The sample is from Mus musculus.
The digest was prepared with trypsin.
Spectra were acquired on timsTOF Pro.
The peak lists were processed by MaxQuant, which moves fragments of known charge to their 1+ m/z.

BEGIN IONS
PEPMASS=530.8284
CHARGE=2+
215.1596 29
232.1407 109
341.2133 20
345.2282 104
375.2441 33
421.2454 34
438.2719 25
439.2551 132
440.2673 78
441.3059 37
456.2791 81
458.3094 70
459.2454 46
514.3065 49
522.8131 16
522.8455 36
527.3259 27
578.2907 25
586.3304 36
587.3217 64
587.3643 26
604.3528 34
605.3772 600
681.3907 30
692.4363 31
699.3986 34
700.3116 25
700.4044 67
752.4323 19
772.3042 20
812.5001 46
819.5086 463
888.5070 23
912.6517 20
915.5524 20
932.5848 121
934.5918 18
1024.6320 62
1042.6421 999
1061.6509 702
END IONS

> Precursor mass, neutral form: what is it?
By the relation M = (m/z − 1.00728) × 2, M is 1059.642 Da.

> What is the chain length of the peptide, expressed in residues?
It contains 8 residues.

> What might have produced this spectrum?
{"QLK(+86.04)FLLGR": "fairly high"}

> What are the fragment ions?
232.1407 = y2 | 345.2282 = y3 | 458.3094 = y4 | 605.3772 = y5 | 819.5086 = y6 | 932.5848 = y7 | 456.2791 = b3 | 438.2719 = b3-H2O | 439.2551 = b3-NH3 | 812.5001 = b6-NH3